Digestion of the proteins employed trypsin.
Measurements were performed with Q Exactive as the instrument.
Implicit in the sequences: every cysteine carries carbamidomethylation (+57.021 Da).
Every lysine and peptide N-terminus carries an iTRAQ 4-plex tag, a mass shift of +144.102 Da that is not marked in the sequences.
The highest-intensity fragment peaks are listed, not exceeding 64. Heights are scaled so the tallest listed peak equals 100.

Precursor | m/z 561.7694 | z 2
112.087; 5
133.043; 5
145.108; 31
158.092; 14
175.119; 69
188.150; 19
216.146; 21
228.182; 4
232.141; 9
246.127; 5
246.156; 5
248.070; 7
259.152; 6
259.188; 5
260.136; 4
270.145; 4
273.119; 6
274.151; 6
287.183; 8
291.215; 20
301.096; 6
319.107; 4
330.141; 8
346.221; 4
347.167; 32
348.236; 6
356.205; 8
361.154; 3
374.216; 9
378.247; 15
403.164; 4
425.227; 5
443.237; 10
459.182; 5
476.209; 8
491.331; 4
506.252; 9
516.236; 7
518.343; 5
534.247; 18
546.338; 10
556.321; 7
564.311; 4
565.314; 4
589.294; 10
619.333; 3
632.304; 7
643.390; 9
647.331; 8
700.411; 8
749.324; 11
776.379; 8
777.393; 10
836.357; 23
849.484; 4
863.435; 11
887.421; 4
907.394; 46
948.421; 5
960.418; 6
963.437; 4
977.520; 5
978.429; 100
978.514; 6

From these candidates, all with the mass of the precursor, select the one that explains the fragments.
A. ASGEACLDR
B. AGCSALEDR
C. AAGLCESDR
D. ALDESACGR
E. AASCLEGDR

Result: E, AASCLEGDR. Matched ions (b and y): 4 for A, 4 for B, 6 for C, 5 for D and 14 for E.

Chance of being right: 0.99
Peaks accounted for: 112.087 (imm(R-NH3)) | 133.043 (imm(C(cam))) | 145.108 (intact tag) | 158.092 (y1-NH3) | 175.119 (y1) | 188.150 (a1) | 216.146 (b1) | 248.070 (int(SC)) | 259.188 (a2) | 273.119 (y2-NH3) | 287.183 (b2) | 301.096 (int(ASC-H2O)) | 319.107 (int(ASC)) | 330.141 (y3-NH3) | 346.221 (a3) | 347.167 (y3) | 356.205 (b3-H2O) | 361.154 (int(SCL)) | 374.216 (b3) | 403.164 (int(CLE)) | 459.182 (y4-NH3) | 476.209 (y4) | 506.252 (a4) | 516.236 (b4-H2O) | 534.247 (b4) | 589.294 (y5) | 619.333 (a5) | 647.331 (b5) | 749.324 (y6) | 776.379 (b6) | 836.357 (y7) | 907.394 (y8) | 948.421 (b8)